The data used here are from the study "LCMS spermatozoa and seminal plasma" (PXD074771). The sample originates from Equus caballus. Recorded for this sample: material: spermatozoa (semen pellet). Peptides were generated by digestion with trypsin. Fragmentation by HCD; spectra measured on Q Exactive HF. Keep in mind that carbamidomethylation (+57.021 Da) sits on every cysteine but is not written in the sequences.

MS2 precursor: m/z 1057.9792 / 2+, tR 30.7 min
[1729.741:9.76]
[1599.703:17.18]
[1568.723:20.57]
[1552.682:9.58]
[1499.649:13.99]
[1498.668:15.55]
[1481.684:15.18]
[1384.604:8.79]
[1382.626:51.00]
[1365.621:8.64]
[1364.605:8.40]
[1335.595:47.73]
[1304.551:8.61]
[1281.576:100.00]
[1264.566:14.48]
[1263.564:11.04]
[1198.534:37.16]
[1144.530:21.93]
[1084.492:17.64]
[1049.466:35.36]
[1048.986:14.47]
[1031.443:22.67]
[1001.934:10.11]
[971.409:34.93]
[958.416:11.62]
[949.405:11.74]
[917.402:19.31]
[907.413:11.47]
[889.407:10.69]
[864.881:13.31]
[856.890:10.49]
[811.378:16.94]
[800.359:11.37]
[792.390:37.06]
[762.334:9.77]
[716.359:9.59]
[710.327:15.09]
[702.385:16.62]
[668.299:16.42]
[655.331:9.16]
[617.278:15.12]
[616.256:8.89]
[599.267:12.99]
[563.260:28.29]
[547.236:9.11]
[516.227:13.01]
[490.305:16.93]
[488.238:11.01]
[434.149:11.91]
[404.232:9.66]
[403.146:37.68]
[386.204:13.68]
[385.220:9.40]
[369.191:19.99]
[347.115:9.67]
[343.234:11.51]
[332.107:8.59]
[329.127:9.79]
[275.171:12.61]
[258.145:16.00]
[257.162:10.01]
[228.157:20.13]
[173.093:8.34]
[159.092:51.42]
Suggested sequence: ATDDITYHNICTFCQQK [90%]
Modified residues: only the fixed ones
Molecular formula: C89H135N25O31S2
Monoisotopic mass: 2113.9197 Da
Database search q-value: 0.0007
Measured neutral mass: 2113.944 Da
Termini: one end was not made by the enzyme
Residues whose order the peaks leave open: A1-T2, C14-Q15, Q16-K17
Assignments:
y2 275.171
y4 563.260
y5 710.327
y6 811.378
y7 971.409
y8 1084.492
y9 1198.534
y10 1335.595
y10²⁺ 668.299
y11 1498.668
y12 1599.703
y12²⁺ 800.359
y13²⁺ 856.890
b2 173.093
b4 403.146
b5 516.227
b6 617.278
b8 917.402
b9 1031.443
b10 1144.530
b11 1304.551
b13 1552.682
y2-H2O 257.162
y2-NH3 258.145
y3-H2O 385.220
y3-NH3 386.204
b6-H2O 599.267
b7-H2O 762.334
a5 488.238
a8 889.407
int TDD 332.107